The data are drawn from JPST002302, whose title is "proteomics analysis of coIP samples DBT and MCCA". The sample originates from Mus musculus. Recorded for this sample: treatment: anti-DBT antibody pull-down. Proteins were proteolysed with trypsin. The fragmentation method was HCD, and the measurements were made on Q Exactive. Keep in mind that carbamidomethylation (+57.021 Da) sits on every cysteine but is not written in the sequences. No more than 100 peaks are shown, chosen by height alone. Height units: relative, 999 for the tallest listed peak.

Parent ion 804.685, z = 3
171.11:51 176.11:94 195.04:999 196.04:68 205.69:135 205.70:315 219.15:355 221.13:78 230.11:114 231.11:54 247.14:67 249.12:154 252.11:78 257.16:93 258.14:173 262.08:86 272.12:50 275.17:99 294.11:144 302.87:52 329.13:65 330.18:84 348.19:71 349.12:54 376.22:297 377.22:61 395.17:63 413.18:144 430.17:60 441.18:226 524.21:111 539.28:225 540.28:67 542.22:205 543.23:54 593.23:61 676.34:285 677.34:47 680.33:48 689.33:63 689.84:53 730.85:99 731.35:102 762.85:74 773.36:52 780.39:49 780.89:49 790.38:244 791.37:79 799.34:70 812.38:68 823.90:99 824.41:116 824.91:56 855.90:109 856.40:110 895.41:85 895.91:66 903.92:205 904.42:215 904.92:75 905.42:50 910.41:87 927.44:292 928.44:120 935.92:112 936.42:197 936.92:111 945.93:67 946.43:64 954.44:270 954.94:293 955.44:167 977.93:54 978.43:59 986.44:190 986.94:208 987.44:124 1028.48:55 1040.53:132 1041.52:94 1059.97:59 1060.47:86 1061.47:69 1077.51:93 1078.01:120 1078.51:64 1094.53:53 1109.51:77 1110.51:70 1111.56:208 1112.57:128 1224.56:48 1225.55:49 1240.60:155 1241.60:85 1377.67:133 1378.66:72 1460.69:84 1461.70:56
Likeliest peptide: GDVFTCSVM[+15.9949]HEALHNHYTQK with a sodium ion in place of a proton (+21.982 Da) (unlocalised)
Match probability: 0.90
Could also be: n/a
Fragment annotation:
| m/z | ion |
|---|---|
| 275.17 | y2 |
| 376.22 | y3 |
| 539.28 | y4 |
| 676.34 | y5 |
| 790.38 | y6 |
| 927.44 | y7 |
| 1040.53 | y8 |
| 1111.56 | y9 |
| 1240.60 | y10 |
| 1377.67 | y11 |
| 689.33 | y11++ |
| 762.85 | y12++ |
| 812.38 | y13++ |
| 855.90 | y14++ |
| 935.92 | y15++ |
| 986.44 | y16++ |
| 1059.97 | y17++ |
| 1109.51 | y18++ |
| 195.04 | b2 |
| 294.11 | b3 |
| 441.18 | b4 |
| 542.22 | b5 |
| 257.16 | y2-H2O |
| 258.14 | y2-NH3 |
| 773.36 | y6-NH3 |
| 910.41 | y7-NH3 |
| 1094.53 | y9-NH3 |
| 680.33 | y11-H2O++ |
| 1460.69 | y12-CH4SO |
| 730.85 | y12-CH4SO++ |
| 780.39 | y13-CH4SO++ |
| 823.90 | y14-CH4SO++ |
| 903.92 | y15-CH4SO++ |
| 954.44 | y16-CH4SO++ |
| 977.93 | y16-NH3++ |
| 1077.51 | y18-CH4SO++ |
| 524.21 | b5-H2O |
| 413.18 | a4 |
| 219.15 | int(VF-CO) |
| 221.13 | int(FT-CO) |
| 230.11 | int(TQ) |
| 231.11 | int(FT-H2O) |
| 247.14 | int(VF) |
| 249.12 | int(FT) |
| 252.11 | int(HN) |
| 262.08 | int(TC) |
| 330.18 | int(VFT-H2O) |
| 348.19 | int(VFT) |
| 349.12 | int(TCS) |
| 196.04 | b2 M+1 |
| 377.22 | y3 M+1 |
| 540.28 | y4 M+1 |
| 543.23 | b5 M+1 |
| 677.34 | y5 M+1 |
| 689.84 | y11++ M+1 |
| 731.35 | y12-CH4SO++ M+1 |
| 780.89 | y13-CH4SO++ M+1 |
| 824.41 | y14-CH4SO++ M+1 |
| 824.91 | y14-CH4SO++ M+2 |
| 856.40 | y14++ M+1 |
| 904.42 | y15-CH4SO++ M+1 |
| 904.92 | y15-CH4SO++ M+2 |
| 905.42 | y15-CH4SO++ M+3 |
| 928.44 | y7 M+1 |
| 936.42 | y15++ M+1 |
| 936.92 | y15++ M+2 |
| 954.94 | y16-CH4SO++ M+1 |
| 955.44 | y16-CH4SO++ M+2 |
| 978.43 | y16-NH3++ M+1 |
| 986.94 | y16++ M+1 |
| 987.44 | y16++ M+2 |
| 1041.52 | y8 M+1 |
| 1060.47 | y17++ M+1 |
| 1078.01 | y18-CH4SO++ M+1 |
| 1078.51 | y18-CH4SO++ M+2 |
| 1112.57 | y9 M+1 |
| 1241.60 | y10 M+1 |
| 1378.66 | y11 M+1 |
| 1461.70 | y12-CH4SO M+1 |